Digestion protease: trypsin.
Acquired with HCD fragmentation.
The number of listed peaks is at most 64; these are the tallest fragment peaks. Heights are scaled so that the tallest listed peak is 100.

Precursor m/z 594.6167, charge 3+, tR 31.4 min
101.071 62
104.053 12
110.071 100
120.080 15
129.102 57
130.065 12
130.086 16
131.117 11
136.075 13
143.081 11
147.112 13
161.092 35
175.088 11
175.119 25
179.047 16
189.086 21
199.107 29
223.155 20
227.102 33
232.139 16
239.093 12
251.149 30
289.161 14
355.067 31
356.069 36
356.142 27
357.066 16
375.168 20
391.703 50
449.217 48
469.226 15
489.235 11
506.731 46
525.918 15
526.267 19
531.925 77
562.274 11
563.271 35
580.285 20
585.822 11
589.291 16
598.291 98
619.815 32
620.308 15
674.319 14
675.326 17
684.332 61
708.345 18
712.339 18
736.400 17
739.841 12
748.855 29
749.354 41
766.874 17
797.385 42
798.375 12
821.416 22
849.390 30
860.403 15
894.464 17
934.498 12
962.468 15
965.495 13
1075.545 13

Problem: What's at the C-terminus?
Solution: It is arginine (R).

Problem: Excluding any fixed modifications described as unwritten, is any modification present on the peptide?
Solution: Yes, this peptide has deamidation on N8.

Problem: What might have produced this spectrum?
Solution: TSPEELLN(deam)DHARENR
Probability: 99%

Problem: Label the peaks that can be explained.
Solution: 110.071 immonium H, 531.925 y13(3+), 684.332 y11(2+), 391.703 y6(2+), 449.217 y7(2+), 506.731 y8(2+), 797.385 y13(2+), 749.354 y12(2+) M+1, 161.092 a2, 563.271 y9(2+), 619.815 y10(2+), 748.855 y12(2+), 356.142 PEE internal, 175.119 y1, 189.086 b2, 675.326 y11-H2O(2+), 469.226 PEEL internal, 674.319 b12-NH3(2+), 289.161 y2